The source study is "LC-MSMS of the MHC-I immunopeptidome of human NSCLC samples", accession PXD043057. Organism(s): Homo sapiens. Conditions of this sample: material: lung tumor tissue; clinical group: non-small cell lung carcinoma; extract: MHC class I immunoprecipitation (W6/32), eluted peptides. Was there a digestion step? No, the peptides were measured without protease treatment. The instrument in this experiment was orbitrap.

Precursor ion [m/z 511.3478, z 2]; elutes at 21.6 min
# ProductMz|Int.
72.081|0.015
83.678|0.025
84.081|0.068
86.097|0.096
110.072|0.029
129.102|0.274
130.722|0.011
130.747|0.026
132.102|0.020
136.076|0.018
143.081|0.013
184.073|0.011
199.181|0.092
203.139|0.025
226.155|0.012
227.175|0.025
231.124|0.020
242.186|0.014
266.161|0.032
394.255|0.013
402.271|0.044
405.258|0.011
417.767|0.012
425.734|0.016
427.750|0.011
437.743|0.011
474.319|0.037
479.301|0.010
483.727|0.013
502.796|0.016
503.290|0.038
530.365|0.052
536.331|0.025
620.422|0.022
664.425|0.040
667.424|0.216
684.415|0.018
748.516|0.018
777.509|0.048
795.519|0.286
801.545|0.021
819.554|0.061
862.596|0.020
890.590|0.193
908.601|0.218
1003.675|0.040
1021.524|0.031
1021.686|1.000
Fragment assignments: 132.102 (y(1)) | 203.139 (y(2)) | 402.271 (y(4)) | 530.365 (y(5)) | 667.424 (y(6)) | 795.519 (y(7)) | 908.601 (y(8)) | 227.175 (b(2)) | 620.422 (b(5)) | 748.516 (b(6)) | 819.554 (b(7)) | 890.590 (b(8)) | 474.319 (b(4)-H2O) | 801.545 (b(7)-H2O) | 199.181 (a(2)) | 862.596 (a(8)) | 1021.686 (precursor) | 143.081 (internal-AA) | 242.186 (internal-LK) | 266.161 (internal-KH) | 394.255 (internal-KHK) | 84.081 (immonium K-NH3) | 86.097 (immonium L/I) | 110.072 (immonium H)
Likeliest peptide: LLKHKKAAL
How sure: near certain, 99%
Modifications: none
Formula: C48H88N14O10
Calculated mass: 1020.6808 Da
Matched intensity: 78%
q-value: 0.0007
From protein: Nuclear factor NF-kappa-B p105 subunit (NFKB1, P19838)
Order not shown by the fragments: none